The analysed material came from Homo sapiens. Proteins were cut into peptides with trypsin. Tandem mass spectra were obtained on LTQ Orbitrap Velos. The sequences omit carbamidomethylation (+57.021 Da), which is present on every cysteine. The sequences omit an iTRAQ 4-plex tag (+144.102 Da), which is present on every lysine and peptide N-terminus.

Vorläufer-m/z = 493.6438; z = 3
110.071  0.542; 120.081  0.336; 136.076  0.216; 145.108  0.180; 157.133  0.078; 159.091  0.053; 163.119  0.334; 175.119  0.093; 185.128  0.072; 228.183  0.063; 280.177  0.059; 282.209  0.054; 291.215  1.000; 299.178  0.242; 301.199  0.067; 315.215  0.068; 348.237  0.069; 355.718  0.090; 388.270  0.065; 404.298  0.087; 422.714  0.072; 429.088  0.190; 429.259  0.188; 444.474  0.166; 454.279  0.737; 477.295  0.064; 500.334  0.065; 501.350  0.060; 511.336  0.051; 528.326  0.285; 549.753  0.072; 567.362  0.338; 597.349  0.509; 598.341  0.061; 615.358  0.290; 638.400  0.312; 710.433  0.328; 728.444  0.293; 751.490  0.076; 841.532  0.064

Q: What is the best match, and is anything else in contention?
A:
1. VANVSLLALYK, 99%

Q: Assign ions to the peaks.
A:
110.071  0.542 ?; 120.081  0.336 ?; 136.076  0.216 imm Y; 145.108  0.180 ?; 157.133  0.078 int(LA-CO); 159.091  0.053 ?; 163.119  0.334 ?; 175.119  0.093 ?; 185.128  0.072 int(LA); 228.183  0.063 ?; 280.177  0.059 ?; 282.209  0.054 ?; 291.215  1.000 y1; 299.178  0.242 ?; 301.199  0.067 ?; 315.215  0.068 b2; 348.237  0.069 ?; 355.718  0.090 ?; 388.270  0.065 ?; 404.298  0.087 ?; 422.714  0.072 ?; 429.088  0.190 ?; 429.259  0.188 b3; 444.474  0.166 ?; 454.279  0.737 y2; 477.295  0.064 ?; 500.334  0.065 a4; 501.350  0.060 ?; 511.336  0.051 ?; 528.326  0.285 b4; 549.753  0.072 ?; 567.362  0.338 y3; 597.349  0.509 b5-H2O; 598.341  0.061 ?; 615.358  0.290 b5; 638.400  0.312 y4; 710.433  0.328 b6-H2O; 728.444  0.293 b6; 751.490  0.076 y5; 841.532  0.064 b7

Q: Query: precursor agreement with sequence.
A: theoretical_mz=493.6443; error=-1.1 ppm.

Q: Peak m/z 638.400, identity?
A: m/z 638.400 represents y4, namely the last 4 residues (ALYK), charge 1+.

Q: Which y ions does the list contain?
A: y1, y2, y3, y4 and y5.

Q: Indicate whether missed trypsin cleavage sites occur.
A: There are none.